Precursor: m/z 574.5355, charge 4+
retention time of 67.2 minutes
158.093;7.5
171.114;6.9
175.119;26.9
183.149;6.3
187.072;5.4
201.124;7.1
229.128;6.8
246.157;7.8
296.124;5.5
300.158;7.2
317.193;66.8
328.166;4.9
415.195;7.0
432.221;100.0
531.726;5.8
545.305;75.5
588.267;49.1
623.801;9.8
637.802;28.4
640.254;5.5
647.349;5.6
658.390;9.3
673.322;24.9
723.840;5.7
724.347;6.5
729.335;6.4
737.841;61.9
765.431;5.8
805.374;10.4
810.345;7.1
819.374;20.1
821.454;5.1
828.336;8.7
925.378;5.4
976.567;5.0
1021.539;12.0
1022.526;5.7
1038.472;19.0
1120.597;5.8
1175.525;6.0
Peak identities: y1-NH3 158.093, int(VA) 171.114, y1 175.119, int(DA) 187.072, a2 201.124, y2-NH3 229.128, y2 246.157, int(VAE) 300.158, y3 317.193, y4-NH3 415.195, y4 432.221, y5 545.305, b10^2 588.267, b11^2 637.802, b5 640.254, int(PLHVAE) 647.349, y6 658.390, b12^2 673.322, b13-NH3^2 729.335, b13^2 737.841, b14^2 819.374, y7 821.454, b7 828.336, b8 925.378, y9 1021.539, b9 1038.472, y10 1120.597, b10 1175.525
Candidate: LDNC(+57.02)HSTPLHVAEYLLDAAR
Match confidence: firm, 99%
Calculated monoisotopic mass: 2294.1114 Da
Error: +0.7 ppm
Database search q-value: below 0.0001
Residues the ladder does not order: L1-H5, S6-T7

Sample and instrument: Sample: Drosophila melanogaster. The study examines how the CELF family RNA-binding protein Bruno 1 (Bru1) controls myofibril assembly, growth and maturation and a developmental splicing transition in Drosophila indirect flight muscle. Whole-proteome label-free mass spectrometry compared control (w1118) and bru1 mutant (bru1M2) flight muscle at 72 h after puparium formation and in 1-day adults, with 4 biological replicates per genotype, alongside mRNA-Seq. Recorded for this sample: material: flight muscle. The peptides come from proteins digested with trypsin. The instrument in this experiment was Q Exactive HF; ions were fragmented by HCD.